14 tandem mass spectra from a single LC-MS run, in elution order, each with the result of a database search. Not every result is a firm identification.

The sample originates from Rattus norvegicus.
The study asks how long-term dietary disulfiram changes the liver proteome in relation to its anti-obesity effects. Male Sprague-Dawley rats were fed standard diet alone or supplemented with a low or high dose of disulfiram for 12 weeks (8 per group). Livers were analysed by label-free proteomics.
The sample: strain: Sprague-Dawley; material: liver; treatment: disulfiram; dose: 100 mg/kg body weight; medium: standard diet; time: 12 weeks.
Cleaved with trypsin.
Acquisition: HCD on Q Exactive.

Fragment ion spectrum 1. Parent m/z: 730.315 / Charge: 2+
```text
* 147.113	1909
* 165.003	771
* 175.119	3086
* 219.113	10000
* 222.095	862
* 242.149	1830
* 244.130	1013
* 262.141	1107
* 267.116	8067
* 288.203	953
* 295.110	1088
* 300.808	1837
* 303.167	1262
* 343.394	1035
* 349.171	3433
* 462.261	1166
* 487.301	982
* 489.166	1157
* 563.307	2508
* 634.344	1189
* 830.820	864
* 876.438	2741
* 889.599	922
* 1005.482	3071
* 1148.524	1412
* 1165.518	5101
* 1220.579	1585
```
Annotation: y1 +K (147.11), y2 +S(+27.99) (262.14), y3 +S (349.17), y4 +I (462.26), y5 +T (563.31), y6 +A (634.34), y8 +NQ (876.44), y9 +E (1005.48), y10 +C(+57.02) (1165.52), b2 +YM (295.11), y2-H2O (244.13), a2 (267.12)
Proposed sequence: YMC(+57.02)ENQATISS(+27.99)K, probability 0.85
Theoretical neutral mass: 1458.6119 Da
Order not fixed by the main ion series: Y1-M2, N5-Q6

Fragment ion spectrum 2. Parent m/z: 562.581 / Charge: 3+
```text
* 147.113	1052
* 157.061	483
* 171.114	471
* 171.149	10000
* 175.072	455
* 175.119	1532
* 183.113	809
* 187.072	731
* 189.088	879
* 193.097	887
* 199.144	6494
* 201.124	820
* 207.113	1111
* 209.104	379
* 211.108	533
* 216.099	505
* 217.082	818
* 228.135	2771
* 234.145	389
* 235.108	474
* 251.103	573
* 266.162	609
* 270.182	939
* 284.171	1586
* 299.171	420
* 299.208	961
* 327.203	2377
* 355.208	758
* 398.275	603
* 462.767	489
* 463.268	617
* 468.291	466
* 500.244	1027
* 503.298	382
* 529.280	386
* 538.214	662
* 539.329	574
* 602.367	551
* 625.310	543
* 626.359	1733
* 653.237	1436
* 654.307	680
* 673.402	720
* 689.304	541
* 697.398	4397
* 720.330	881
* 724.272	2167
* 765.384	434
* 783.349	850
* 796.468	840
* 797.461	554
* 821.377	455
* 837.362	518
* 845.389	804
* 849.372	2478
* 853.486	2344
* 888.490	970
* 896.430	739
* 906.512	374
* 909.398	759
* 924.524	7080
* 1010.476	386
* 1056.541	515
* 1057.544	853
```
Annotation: y1 +K (147.11), y4 +C(+57.02)C(+57.02)A (538.21), y5 +D (653.24), y6 +A (724.27), y7 +L (837.36), b4 (500.24), b6 +YG (720.33), b7 +E (849.37), y2-NH3 (201.12), a7 (821.38)
Proposed sequence: LRDN(+0.98)YGELADC(+57.02)C(+57.02)AK, probability 0.40

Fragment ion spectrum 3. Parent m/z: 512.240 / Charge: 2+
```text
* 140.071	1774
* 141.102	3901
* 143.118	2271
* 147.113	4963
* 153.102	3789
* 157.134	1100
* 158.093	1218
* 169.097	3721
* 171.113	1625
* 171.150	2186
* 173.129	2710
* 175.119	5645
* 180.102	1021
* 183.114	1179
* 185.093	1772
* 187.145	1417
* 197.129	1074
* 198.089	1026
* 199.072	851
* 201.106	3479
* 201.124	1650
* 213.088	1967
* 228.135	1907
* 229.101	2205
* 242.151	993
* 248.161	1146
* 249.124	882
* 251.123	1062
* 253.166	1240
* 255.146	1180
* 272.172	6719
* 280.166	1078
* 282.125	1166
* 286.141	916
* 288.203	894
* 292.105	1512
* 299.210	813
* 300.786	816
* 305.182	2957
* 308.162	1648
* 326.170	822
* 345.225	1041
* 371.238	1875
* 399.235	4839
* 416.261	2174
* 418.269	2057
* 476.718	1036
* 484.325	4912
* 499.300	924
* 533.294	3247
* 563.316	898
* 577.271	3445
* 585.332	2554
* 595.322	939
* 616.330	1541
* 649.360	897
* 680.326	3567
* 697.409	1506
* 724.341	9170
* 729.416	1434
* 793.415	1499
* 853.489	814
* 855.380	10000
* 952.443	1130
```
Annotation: y1 +R (175.12), y2 +P (272.17), y4 +SW(+31.99) (577.27), y5 +F (724.34), y6 +M (855.38), y7 +P (952.44), y7++ (476.72), b2 +AP (169.10), y1-NH3 (158.09), y2-NH3 (255.15), b3-H2O (282.13), a2 (141.10)
Proposed sequence: APMFSW(+31.99)PR, probability 0.90
Theoretical neutral mass: 1022.4644 Da
Order not fixed by the main ion series: S5-W6

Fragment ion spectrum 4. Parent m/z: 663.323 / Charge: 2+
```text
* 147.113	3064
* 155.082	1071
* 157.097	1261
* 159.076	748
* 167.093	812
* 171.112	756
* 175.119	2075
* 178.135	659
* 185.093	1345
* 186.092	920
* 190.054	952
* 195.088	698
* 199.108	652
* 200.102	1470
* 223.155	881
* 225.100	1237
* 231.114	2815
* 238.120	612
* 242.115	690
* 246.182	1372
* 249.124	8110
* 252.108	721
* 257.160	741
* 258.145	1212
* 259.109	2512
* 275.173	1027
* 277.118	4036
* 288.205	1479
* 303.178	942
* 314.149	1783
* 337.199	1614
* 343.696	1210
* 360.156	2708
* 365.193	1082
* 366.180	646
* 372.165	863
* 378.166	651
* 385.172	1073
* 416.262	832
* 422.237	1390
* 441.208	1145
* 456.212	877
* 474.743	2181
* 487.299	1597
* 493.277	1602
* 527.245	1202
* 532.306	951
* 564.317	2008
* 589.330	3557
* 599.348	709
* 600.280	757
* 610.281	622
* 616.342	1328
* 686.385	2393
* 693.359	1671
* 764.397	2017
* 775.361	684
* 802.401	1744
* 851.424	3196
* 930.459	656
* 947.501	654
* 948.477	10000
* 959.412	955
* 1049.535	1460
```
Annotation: y1 +K (147.11), y2 +Q (275.17), y3 +F (422.24), y4 +A (493.28), y5 +A (564.32), y6 +Q(+0.98) (693.36), y7 +A (764.40), y8 +S (851.42), y9 +P (948.48), y9++ (474.74), y10 +T (1049.54), b2 +EF (277.12), b3 +T (378.17), y2-H2O (257.16), y2-NH3 (258.15), y9-H2O (930.46), b2-H2O (259.11), b3-H2O (360.16), a2 (249.12), int(PS-CO) (157.10), int(SA) (159.08), int(TP-CO) (171.11), int(PS) (185.09), int(TP) (199.11), int(PSAQ(+0.98)) (385.17), int(PSAQ(+0.98)A) (456.21), int(PSAQ(+0.98)AA) (527.25)
Proposed sequence: EFTPSAQ(+0.98)AAFQK, probability 0.99
Theoretical neutral mass: 1324.6299 Da
Order not fixed by the main ion series: E1-F2

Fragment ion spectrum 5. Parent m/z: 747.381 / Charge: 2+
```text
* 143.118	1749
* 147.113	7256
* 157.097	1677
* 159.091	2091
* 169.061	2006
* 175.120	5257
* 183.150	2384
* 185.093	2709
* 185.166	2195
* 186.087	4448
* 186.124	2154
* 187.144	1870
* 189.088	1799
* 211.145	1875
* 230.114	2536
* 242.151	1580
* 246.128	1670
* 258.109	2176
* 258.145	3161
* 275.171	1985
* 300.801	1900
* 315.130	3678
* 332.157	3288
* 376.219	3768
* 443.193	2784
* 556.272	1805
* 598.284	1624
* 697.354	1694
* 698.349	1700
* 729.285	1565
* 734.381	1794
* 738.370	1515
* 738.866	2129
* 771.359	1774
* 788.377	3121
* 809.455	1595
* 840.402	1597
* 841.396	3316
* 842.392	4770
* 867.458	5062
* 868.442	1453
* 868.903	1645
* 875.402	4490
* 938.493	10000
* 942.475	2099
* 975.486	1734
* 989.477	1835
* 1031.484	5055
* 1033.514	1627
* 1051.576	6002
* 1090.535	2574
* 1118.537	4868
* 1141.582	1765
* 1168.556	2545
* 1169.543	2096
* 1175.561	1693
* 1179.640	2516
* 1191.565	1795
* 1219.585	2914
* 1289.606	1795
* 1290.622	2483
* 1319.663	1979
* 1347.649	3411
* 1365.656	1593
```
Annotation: y1 +K (147.11), y2 +Q (275.17), y3 +T (376.22), y5 +AE(+21.98) (598.28), y6 +V (697.35), y8 +AV (867.46), y9 +A (938.49), y10 +L (1051.58), y11 +Q (1179.64), b2 +AN (186.09), b3 +E (315.13), b4 +Q (443.19), b5 +L (556.27), b7 +AA (698.35), b11 (1118.54), b12 +T (1219.59), b13 +Q (1347.65), y2-NH3 (258.15), b2-NH3 (169.06), a13 (1319.66), prec-H2O++ (738.37), prec-NH3++ (738.87), int(TQ) (230.11), int(QL) (242.15), int(EQ) (258.11)
Proposed sequence: ANEQLAAVVAETQK, carrying a sodium ion in place of a proton (+21.982 Da) at an undetermined site, probability 0.90

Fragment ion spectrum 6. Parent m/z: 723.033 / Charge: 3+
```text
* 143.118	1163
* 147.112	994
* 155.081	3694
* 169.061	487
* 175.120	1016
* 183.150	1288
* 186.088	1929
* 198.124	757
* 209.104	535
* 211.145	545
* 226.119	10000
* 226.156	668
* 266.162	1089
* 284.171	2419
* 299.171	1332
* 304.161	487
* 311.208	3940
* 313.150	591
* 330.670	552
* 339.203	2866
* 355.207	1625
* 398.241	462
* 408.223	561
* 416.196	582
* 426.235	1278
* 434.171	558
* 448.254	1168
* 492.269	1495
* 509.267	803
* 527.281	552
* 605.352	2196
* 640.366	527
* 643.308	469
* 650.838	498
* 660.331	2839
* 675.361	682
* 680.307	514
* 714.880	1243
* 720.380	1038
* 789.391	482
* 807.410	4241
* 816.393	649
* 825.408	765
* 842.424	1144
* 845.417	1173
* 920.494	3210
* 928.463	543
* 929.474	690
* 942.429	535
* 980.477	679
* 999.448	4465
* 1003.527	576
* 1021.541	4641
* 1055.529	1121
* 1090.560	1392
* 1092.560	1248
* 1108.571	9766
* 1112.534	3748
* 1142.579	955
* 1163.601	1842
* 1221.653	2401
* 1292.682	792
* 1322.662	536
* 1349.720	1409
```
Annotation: y1 +R (175.12), y4 +TTA (448.25), y6++ +PD (330.67), y10 (942.43), y11 +G (999.45), y12 +I (1112.53), y21++ (1055.53), b2 +GQ (186.09), b3 +I (299.17), b6 +LTM(+15.99) (660.33), b8 +AN (845.42), b13 (1322.66), b2-NH3 (169.06), b6-NH3 (643.31), int(GAP) (226.12), int(TM(+15.99)AN) (434.17)
Proposed sequence: GQILTM(+15.99)ANPIIGN(-17.03)GGAPDTTAR, probability 0.65

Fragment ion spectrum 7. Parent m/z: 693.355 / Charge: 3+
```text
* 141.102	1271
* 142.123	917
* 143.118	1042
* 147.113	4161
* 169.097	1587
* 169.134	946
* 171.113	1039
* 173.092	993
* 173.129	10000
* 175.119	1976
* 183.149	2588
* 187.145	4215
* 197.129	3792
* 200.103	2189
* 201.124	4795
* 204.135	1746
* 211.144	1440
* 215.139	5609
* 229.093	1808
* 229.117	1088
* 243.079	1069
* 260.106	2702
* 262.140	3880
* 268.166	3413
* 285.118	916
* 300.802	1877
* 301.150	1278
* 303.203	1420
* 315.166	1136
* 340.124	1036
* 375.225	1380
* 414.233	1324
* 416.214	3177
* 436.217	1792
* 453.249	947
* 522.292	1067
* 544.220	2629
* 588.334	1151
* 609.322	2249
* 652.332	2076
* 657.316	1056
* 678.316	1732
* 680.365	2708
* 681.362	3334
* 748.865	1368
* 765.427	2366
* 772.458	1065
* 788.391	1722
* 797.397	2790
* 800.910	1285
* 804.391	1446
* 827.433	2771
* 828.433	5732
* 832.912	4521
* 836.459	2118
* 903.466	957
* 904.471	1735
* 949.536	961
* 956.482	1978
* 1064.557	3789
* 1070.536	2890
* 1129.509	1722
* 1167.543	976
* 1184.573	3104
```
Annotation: y1 +K (147.11), y6 (652.33), y7 +L (765.43), y8 +A (836.46), y9 +L (949.54), y10 +D (1064.56), y14++ (748.87), y16++ +PA (832.91), b2 +LT (215.14), b4 +AQ (414.23), b11 (1129.51), y4-NH3++ (201.12), y6-CH4SO (588.33), y8-CH4SO (772.46), y16-CH4SO++ (800.91), b2-H2O (197.13), b3-H2O (268.17), a2 (187.15), int(TAQ) (301.15)
Proposed sequence: LTAQPAPSPEDLALSM(+15.99)GTIK and a sodium ion in place of a proton (+21.982 Da), position not fixed by the fragments, probability 0.40

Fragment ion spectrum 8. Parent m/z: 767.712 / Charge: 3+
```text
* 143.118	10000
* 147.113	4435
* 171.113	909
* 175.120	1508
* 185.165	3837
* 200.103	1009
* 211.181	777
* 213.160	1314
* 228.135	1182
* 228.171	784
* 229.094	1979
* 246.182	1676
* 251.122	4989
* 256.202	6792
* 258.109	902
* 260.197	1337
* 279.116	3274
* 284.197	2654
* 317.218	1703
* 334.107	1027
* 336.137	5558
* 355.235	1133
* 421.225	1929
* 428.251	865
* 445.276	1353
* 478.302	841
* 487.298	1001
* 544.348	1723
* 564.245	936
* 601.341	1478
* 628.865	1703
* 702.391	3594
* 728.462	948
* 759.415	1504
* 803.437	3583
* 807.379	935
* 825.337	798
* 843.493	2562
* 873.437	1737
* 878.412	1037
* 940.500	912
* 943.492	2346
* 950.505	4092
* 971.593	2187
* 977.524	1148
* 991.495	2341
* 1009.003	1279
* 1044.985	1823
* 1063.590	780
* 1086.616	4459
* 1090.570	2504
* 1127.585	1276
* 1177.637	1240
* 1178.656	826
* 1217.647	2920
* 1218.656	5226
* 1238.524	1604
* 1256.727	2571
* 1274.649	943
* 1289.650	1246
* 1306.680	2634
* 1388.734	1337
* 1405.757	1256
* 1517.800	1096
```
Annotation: y1 +R (175.12), y5 (487.30), y6 +N (601.34), y7 +T (702.39), y8 +T (803.44), y9 +F (950.51), y10 +I (1063.59), y20++ (1044.99), b2 +IV (213.16), b12 (1238.52), y12-H2O (1217.65), y12-NH3 (1218.66), y14-H2O (1388.73), a2 (185.17), int(GNG) (229.09)
Proposed sequence: IVNDNPYGNGTAIFTTNGAIAR, carrying a sodium ion in place of a proton (+21.982 Da) at an undetermined site, probability 0.40

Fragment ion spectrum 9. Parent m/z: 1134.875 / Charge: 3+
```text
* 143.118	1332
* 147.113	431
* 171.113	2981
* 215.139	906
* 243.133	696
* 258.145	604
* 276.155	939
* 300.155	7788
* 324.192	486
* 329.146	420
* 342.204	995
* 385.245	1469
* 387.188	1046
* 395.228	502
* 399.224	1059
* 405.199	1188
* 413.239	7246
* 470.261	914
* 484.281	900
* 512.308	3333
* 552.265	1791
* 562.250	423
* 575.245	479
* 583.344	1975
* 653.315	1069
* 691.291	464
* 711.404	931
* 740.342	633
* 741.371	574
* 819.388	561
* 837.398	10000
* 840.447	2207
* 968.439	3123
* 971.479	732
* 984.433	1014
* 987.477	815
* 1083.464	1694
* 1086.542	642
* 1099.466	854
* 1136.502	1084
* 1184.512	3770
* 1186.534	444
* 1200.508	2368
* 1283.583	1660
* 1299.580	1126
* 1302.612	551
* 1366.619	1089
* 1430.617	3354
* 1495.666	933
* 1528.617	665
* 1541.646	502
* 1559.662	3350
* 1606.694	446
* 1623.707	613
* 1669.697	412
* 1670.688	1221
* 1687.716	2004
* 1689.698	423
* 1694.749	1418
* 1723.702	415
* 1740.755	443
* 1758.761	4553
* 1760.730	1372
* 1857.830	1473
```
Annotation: no assignments
Proposed sequence: unknown

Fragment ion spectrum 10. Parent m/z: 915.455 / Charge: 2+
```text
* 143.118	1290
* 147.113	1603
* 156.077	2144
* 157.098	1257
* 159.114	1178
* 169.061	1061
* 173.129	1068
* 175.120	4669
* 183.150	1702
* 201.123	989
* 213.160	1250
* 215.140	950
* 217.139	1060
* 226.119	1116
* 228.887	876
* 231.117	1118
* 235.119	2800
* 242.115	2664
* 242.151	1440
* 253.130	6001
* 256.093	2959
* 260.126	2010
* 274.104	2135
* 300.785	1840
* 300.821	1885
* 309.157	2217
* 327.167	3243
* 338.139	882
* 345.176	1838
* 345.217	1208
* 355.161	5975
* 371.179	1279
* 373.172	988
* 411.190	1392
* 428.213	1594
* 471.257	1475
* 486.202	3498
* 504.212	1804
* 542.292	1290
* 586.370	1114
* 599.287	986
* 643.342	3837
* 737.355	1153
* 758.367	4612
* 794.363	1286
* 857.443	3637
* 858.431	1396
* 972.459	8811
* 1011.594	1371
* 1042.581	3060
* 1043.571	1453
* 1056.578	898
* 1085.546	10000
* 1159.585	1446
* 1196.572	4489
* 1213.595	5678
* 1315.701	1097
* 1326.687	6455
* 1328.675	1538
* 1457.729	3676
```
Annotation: y1 +K (147.11), y5 (471.26), y6 +A (542.29), y7 +T (643.34), y8 +D (758.37), y9 +V (857.44), y10 +D (972.46), y11 +I (1085.55), y12 +Q (1213.60), y13 +L (1326.69), y14 +M (1457.73), b3 +EGS (274.10), b4 +V (373.17), b5 +M (504.21), b8 +LQI (858.43), y12-NH3 (1196.57), b2-H2O (169.06), b3-H2O (256.09), b4-H2O (355.16), b5-H2O (486.20), b6-H2O (599.29), a4 (345.18), int(VM) (231.12), int(LQ) (242.15)
Proposed sequence: EGSVMLQIDVDTAN(-17.03)GGLK, probability 0.70

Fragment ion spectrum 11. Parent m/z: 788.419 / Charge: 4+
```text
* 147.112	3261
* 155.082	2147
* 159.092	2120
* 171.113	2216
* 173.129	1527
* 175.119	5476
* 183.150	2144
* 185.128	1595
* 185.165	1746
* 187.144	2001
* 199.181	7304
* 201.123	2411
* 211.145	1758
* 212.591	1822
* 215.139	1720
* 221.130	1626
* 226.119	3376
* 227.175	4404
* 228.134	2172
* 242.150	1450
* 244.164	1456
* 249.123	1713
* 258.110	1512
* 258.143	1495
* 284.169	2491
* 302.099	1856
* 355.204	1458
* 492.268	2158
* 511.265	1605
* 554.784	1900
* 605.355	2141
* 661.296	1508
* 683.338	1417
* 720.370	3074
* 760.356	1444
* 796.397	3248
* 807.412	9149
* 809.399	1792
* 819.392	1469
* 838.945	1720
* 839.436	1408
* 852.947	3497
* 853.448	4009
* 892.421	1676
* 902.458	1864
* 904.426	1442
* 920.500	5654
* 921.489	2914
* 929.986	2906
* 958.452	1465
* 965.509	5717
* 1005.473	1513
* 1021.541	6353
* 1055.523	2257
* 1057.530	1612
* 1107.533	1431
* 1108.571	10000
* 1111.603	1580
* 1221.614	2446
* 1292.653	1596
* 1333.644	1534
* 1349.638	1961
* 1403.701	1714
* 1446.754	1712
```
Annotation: y1 +K (147.11), y2 +H (284.17), y3 +A (355.20), y4 +H (492.27), y5 +L (605.36), y6 +D (720.37), y7 +S (807.41), y8 +L (920.50), y9 +T (1021.54), y10 +S (1108.57), y10++ (554.78), y14 (1446.75), y17++ +EDL (902.46), b11 (1111.60), b15++ (796.40), b16++ +L (852.95), b18++ +PG (929.99), b19++ +A (965.51), b2-NH3 (211.15), b18-NH3++ (921.49), int(PG) (155.08), int(VA) (171.11), int(LS-CO) (173.13), int(AL) (185.13), int(TL-CO) (187.14), int(LS) (201.12), int(TL) (215.14), int(PGA) (226.12), int(GAL) (242.15), b16++ M+1 (853.45)
Proposed sequence: KVADALAK(+57.02)AADHVEDLPGALSTLSDLHAHK, probability 0.25; or K(+57.02)VADALAKAADHVEDLPGALSTLSDLHAHK, probability 0.25; or (+57.02)-KVADALAKAADHVEDLPGALSTLSDLHAHK, probability 0.10; or KVADALAKAADH(+57.02)VEDLPGALSTLSDLHAHK, probability 0.05
The doubt is over which residue is modified.

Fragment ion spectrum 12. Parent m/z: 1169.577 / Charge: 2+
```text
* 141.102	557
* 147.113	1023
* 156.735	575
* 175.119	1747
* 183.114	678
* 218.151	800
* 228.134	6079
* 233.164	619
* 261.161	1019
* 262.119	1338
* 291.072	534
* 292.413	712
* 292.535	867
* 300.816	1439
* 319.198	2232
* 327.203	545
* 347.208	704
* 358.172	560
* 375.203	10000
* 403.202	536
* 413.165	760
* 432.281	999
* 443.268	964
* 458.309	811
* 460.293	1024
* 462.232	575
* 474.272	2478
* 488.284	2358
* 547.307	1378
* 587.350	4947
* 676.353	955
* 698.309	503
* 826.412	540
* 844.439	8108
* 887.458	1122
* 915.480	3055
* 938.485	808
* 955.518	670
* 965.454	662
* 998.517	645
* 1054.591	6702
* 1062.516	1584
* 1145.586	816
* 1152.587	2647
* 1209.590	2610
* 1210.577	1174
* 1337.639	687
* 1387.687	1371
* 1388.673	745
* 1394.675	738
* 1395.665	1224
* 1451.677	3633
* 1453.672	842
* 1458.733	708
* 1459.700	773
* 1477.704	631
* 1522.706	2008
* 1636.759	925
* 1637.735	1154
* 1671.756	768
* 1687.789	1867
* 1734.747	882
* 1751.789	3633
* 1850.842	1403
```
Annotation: y1 +K (147.11), y2 +A (218.15), y3 +T (319.20), y4 +I (432.28), y5 +D (547.31), y6 +E (676.35), y8 +PA (844.44), y9 +A (915.48), y10 +M(+15.99) (1062.52), y11 +F (1209.59), y12 +Q (1337.64), y13 +G (1394.68), y14 +G (1451.68), y15 +A (1522.71), y16 +N (1636.76), y17 +N(+0.98) (1751.79), y18 +V (1850.84), b2 +IN (228.13), b3 +F (375.20), b4 +L (488.28), b5 +V (587.35), b8 +N(+0.98)NA (887.46), y10-CH4SO (998.52), y11-CH4SO (1145.59), y14-CH4SO (1387.69), y17-CH4SO (1687.79), y17-NH3 (1734.75), b3-NH3 (358.17), b14-NH3 (1477.70), a3 (347.21), a4 (460.29), int(FL-CO) (233.16), int(FL) (261.16), int(NF) (262.12), int(PAED) (413.17), int(NFLV) (474.27)
Proposed sequence: INFLVN(+0.98)NAGGQFM(+15.99)APAEDITAK, probability 0.60; or INFLVNN(+0.98)AGGQFM(+15.99)APAEDITAK, probability 0.40
The doubt is over which residue is modified.

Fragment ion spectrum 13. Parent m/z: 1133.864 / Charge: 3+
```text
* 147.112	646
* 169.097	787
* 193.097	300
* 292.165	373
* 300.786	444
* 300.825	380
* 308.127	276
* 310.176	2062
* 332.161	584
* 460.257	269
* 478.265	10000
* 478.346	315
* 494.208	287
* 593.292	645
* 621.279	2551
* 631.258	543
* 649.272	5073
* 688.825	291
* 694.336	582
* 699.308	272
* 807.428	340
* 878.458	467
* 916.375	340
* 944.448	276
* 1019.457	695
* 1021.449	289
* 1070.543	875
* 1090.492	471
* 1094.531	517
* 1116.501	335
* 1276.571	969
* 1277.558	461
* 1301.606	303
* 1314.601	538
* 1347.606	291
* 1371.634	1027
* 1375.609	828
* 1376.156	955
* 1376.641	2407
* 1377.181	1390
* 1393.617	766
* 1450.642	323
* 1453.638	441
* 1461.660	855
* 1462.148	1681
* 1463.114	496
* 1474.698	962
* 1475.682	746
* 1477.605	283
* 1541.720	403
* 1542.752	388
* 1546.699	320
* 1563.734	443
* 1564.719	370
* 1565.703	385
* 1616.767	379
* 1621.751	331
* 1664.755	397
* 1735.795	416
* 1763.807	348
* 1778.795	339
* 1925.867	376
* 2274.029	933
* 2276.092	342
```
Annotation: y1 +K (147.11), y2 +Y (310.18), y4 +PA (478.27), y5 +D (593.29), y6 +T (694.34), y7 +L (807.43), y8 +A (878.46), y10 +SE(+21.98) (1116.50), y13 +GGY (1393.62), y15 +GL (1563.73), y16 +T (1664.76), y17 +N (1778.80), y18 +F (1925.87), y27++ (1376.16), b3 +GYS (308.13), b6 +FGH (649.27), b10 (1019.46), b11 +A (1090.49), b13 +GE (1276.57), b14 +V (1375.61), b15 +V (1474.70), b16 +F (1621.75), b17 +N (1735.80), b29++ (1461.66), y2-H2O (292.17), y4-H2O (460.26), y15-NH3 (1546.70), b5-H2O (494.21), b6-H2O (631.26), a2 (193.10), a6 (621.28), int(PA) (169.10), int(PAY) (332.16)
Proposed sequence: GYSFGHPSSVAGEVVFNTGLGGYSEALTDPAYK plus a sodium ion in place of a proton (+21.982 Da), site not determined, probability 0.90

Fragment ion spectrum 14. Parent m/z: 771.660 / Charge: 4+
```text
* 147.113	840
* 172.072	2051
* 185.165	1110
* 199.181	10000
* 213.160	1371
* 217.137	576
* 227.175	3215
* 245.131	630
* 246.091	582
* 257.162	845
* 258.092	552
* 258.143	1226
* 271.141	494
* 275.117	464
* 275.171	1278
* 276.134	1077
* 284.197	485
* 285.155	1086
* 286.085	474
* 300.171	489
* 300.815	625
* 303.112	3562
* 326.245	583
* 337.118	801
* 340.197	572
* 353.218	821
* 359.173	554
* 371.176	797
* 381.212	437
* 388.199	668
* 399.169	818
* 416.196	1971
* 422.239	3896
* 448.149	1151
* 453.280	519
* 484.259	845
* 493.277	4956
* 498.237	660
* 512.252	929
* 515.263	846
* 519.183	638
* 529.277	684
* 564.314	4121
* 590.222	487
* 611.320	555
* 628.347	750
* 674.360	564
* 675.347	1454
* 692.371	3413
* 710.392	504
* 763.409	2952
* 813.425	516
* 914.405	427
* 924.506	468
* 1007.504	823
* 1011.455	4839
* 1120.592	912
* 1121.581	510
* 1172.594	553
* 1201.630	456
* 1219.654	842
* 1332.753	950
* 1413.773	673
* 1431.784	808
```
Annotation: y1 +K (147.11), y2 +Q (275.17), y3 +F (422.24), y4 +A (493.28), y5 +A (564.31), y6 +Q (692.37), y7 +A (763.41), y8 +C(+47.98) (914.41), y9 +P (1011.46), b2 +LL (227.18), b3 +G (284.20), b5 +NM (529.28), y2-H2O (257.16), y2-NH3 (258.14), y6-NH3 (675.35), b4-NH3 (381.21), b5-NH3 (512.25), a2 (199.18), int(GN) (172.07), int(IV-CO) (185.17), int(IV) (213.16), int(MI-CO) (217.14), int(MI) (245.13), int(NM) (246.09), int(AQA) (271.14), int(FQ) (276.13), int(LGN) (285.16), int(GNM) (303.11), int(IVI) (326.25), int(NMI) (359.17), int(LGNM) (416.20), int(PC(+47.98)AQ) (448.15), int(PC(+47.98)AQA) (519.18), int(PC(+47.98)AQAA) (590.22)
Proposed sequence: LLGNMIVIVLGHHLGKEFTPC(+47.98)AQAAFQK, probability 0.40